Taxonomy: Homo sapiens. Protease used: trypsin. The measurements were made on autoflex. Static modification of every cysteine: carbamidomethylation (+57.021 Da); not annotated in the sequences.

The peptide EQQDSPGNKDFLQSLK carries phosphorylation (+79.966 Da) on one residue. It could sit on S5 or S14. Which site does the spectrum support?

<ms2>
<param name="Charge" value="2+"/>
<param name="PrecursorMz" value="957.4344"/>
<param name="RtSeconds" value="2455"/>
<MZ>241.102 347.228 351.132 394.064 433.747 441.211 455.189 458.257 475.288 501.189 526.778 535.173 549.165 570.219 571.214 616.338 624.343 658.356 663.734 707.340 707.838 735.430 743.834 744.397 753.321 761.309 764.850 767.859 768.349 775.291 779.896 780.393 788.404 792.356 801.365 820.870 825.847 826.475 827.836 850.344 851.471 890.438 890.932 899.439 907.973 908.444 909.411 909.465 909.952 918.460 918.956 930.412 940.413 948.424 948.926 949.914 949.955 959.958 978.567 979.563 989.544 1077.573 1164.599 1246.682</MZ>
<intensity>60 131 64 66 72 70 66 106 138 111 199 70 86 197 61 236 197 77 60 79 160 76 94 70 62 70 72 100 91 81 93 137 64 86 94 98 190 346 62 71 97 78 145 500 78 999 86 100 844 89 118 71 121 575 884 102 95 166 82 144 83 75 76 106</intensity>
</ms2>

Agreement with y3 at 347.228, y4 at 475.288 and y11 at 1246.682 is found for S5 but not for S14. The position is S5, as in EQQDS(+79.97)PGNKDFLQSLK.

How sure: 0.99
Peak assignments: y3 347.228, y4-NH3 458.257, y4 475.288, b4 501.189, b5-H3PO4 570.219, y12-H3PO4++ 658.356, y12++ 707.340, y6 735.430, y13++ 764.850, y14-H3PO4++ 779.896, y14-H3PO4++ isotope 780.393, b14++ 827.836, p-H3PO4++ 908.444, p-H2O++ 948.424, p-NH3++ 948.926, y8 978.567, y11 1246.682